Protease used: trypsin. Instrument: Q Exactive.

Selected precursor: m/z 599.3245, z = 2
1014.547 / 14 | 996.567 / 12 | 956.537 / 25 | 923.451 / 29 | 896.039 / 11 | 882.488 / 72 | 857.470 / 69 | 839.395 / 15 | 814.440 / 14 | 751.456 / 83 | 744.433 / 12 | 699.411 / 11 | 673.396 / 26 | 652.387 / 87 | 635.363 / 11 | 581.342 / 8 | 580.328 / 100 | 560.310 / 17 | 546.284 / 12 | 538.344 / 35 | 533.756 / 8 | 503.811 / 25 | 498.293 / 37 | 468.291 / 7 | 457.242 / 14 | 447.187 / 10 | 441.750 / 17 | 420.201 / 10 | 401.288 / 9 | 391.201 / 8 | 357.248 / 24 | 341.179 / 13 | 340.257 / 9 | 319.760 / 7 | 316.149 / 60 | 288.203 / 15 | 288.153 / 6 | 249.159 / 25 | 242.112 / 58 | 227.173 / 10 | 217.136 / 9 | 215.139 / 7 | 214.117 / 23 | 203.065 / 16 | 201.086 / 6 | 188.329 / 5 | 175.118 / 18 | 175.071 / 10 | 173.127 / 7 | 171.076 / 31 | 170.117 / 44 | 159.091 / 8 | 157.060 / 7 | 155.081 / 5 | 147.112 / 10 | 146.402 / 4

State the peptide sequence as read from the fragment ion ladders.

The precursor, m/z 599.3245 with charge state 2+, has neutral mass 1196.634 Da.

y ladder (C-terminus first), start = water + proton (19.018):
y1 175.118: +156.100 = R
y2 288.203: +113.085 = L/I
y3 401.288: +113.085 = L/I
y4 538.344: +137.056 = H
y5 652.387: +114.043 = N
y6 751.456: +99.069 = V
y7 882.488: +131.032 = M
Step from the final y ion to the whole peptide (MH+): 315.15 = a gap, left open

b ladder as read from the N-terminus, with a proton (1.007) as the base:
b2 203.065: +202.058 = maybe A + M, or C + V, or D + S; order not shown
b3 316.149: +113.084 = L/I
b4 447.187: +131.038 = M

Sequence with mass gaps: (202.058 Da)LMVNHLLR. Each L may be isoleucine.

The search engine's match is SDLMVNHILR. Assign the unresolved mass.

Gap 202.058 -> SD (202.059)
The whole peptide comes to 1196.634 Da, against 1196.634 measured.

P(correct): 0.99
Peak assignments: {"175.118": "y1 +R", "288.203": "y2 +L", "401.288": "y3 +I", "538.344": "y4 +H", "652.387": "y5 +N", "751.456": "y6 +V", "882.488": "y7 +M", "441.750": "y7^2+", "498.293": "y8^2+ +L", "203.065": "b2 +SD", "316.149": "b3 +L", "447.187": "b4 +M", "635.363": "y5-NH3", "175.071": "a2", "288.153": "a3"}